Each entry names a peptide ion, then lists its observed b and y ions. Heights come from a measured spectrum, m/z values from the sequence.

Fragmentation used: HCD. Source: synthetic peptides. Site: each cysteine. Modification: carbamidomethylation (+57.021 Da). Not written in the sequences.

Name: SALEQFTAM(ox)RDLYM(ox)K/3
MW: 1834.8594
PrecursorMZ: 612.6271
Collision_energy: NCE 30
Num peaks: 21
147.113 10 y(1)
159.076 58 b(2)
272.160 28 b(3)
294.148 15 y(2)
401.203 9 b(4)
457.212 7 y(3)
494.733 2 y(7)²⁺
530.252 13 y(8)²⁺
570.296 11 y(4)
580.776 29 y(9)²⁺
654.310 45 y(10)²⁺
685.323 2 y(5)
718.339 67 y(11)²⁺
782.860 100 y(12)²⁺
839.402 58 y(13)²⁺
841.424 2 y(6)
874.921 4 y(14)²⁺
995.450 2 b(9)
1059.496 2 y(8)
1160.544 6 y(9)
1307.612 2 y(10)

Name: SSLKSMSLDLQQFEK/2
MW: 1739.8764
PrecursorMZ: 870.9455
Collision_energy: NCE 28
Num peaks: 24
147.113 11 y(1)
276.155 11 y(2)
416.250 16 b(4)
423.224 21 y(3)
503.282 16 b(5)
551.282 16 y(4)
634.323 16 b(6)
679.341 11 y(5)
721.355 5 b(7)
727.371 47 y(12)²⁺
783.913 21 y(13)²⁺
792.425 26 y(6)
827.429 11 y(14)²⁺
834.439 11 b(8)
907.452 26 y(7)
949.466 16 b(9)
1020.536 16 y(8)
1062.550 5 b(10)
1107.568 42 y(9)
1190.609 11 b(11)
1238.609 32 y(10)
1318.667 5 b(12)
1325.641 100 y(11)
1453.736 16 y(12)

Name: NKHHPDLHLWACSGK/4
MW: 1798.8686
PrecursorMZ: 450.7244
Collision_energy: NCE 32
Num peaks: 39
147.113 14 y(1)
204.134 18 y(2)
243.145 8 b(2)
259.135 7 b(4)²⁺
291.166 35 y(3)
327.167 5 b(8)³⁺
354.660 1 y(6)²⁺
365.175 3 b(6)²⁺
380.204 13 b(3)
411.202 13 y(7)²⁺
421.717 7 b(7)²⁺
426.888 6 b(10)³⁺
428.545 15 y(11)³⁺
450.567 9 b(11)³⁺
451.197 44 y(4)
474.231 6 y(12)³⁺
479.732 15 y(8)²⁺
490.246 50 b(8)²⁺
517.263 16 b(4)
519.917 7 y(13)³⁺
522.234 100 y(5)
536.274 16 y(9)²⁺
546.789 23 b(9)²⁺
562.616 3 y(14)³⁺
593.787 8 y(10)²⁺
639.828 3 b(10)²⁺
642.314 29 y(11)²⁺
675.347 8 b(11)²⁺
708.313 82 y(6)
710.843 12 y(12)²⁺
729.343 2 b(6)
755.362 2 b(12)²⁺
821.397 30 y(7)
842.427 9 b(7)
843.420 5 y(14)²⁺
958.456 7 y(8)
1071.540 2 y(9)
1186.567 2 y(10)
1283.620 1 y(11)

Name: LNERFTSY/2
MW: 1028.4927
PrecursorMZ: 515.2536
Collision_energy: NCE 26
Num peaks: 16
182.081 100 y(1)
228.134 26 b(2)
269.113 82 y(2)
357.177 4 b(3)
370.161 5 y(3)
381.201 4 b(6)²⁺
424.717 8 b(7)²⁺
458.712 3 y(7)²⁺
513.278 10 b(4)
517.229 2 y(4)
660.346 14 b(5)
673.330 14 y(5)
761.394 67 b(6)
802.373 57 y(6)
848.426 71 b(7)
916.416 57 y(7)